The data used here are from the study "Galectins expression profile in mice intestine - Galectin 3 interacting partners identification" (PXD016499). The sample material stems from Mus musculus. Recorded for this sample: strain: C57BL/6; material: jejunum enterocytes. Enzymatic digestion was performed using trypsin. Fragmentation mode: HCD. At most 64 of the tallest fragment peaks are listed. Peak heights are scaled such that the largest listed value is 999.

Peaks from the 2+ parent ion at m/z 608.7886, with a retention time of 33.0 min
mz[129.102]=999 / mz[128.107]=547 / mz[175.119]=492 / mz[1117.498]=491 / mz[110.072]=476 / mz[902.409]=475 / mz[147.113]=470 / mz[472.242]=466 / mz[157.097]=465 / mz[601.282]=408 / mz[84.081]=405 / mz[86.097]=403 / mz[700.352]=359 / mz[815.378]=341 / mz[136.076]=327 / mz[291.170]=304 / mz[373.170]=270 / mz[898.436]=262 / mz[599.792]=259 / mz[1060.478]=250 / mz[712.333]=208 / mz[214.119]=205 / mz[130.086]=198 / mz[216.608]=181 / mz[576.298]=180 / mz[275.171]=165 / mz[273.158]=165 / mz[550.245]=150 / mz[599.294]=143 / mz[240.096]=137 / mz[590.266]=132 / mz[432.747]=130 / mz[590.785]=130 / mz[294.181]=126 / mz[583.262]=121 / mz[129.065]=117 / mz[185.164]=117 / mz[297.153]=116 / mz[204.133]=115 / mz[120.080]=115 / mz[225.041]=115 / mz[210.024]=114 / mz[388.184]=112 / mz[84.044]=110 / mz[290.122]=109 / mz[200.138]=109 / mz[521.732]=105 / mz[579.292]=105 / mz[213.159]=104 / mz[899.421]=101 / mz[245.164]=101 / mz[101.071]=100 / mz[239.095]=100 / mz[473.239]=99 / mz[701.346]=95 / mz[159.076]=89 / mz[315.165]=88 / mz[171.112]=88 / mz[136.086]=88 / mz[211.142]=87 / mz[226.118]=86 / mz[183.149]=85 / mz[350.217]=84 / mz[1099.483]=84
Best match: VGGTSDVEVN(-nh3)EK
Probability correct: 75%
Precursor neutral mass: 1215.563 Da
Ions assigned:
mz[129.102]=999 <a2> / mz[128.107]=547 <unknown> / mz[175.119]=492 <unknown> / mz[1117.498]=491 <y11> / mz[110.072]=476 <unknown> / mz[902.409]=475 <y8> / mz[147.113]=470 <y1> / mz[472.242]=466 <y4> / mz[157.097]=465 <b2> / mz[601.282]=408 <y5> / mz[84.081]=405 <Imm-K-17> / mz[86.097]=403 <unknown> / mz[700.352]=359 <y6> / mz[815.378]=341 <y7> / mz[136.076]=327 <unknown> / mz[291.170]=304 <unknown> / mz[373.170]=270 <y3> / mz[898.436]=262 <unknown> / mz[599.792]=259 <unknown> / mz[1060.478]=250 <y10> / mz[712.333]=208 <unknown> / mz[214.119]=205 <b3> / mz[130.086]=198 <y1-17> / mz[216.608]=181 <unknown> / mz[576.298]=180 <unknown> / mz[275.171]=165 <unknown> / mz[273.158]=165 <unknown> / mz[550.245]=150 <y11-18(2+)> / mz[599.294]=143 <unknown> / mz[240.096]=137 <unknown> / mz[590.266]=132 <unknown> / mz[432.747]=130 <unknown> / mz[590.785]=130 <unknown> / mz[294.181]=126 <unknown> / mz[583.262]=121 <unknown> / mz[129.065]=117 <unknown> / mz[185.164]=117 <unknown> / mz[297.153]=116 <b4-18> / mz[204.133]=115 <unknown> / mz[120.080]=115 <unknown> / mz[225.041]=115 <unknown> / mz[210.024]=114 <unknown> / mz[388.184]=112 <unknown> / mz[84.044]=110 <Imm-E-18> / mz[290.122]=109 <unknown> / mz[200.138]=109 <unknown> / mz[521.732]=105 <y10-18(2+)> / mz[579.292]=105 <unknown> / mz[213.159]=104 <unknown> / mz[899.421]=101 <unknown> / mz[245.164]=101 <unknown> / mz[101.071]=100 <unknown> / mz[239.095]=100 <unknown> / mz[473.239]=99 <unknown> / mz[701.346]=95 <unknown> / mz[159.076]=89 <internal-GT> / mz[315.165]=88 <b4> / mz[171.112]=88 <unknown> / mz[136.086]=88 <unknown> / mz[211.142]=87 <unknown> / mz[226.118]=86 <unknown> / mz[183.149]=85 <unknown> / mz[350.217]=84 <unknown> / mz[1099.483]=84 <y11-18>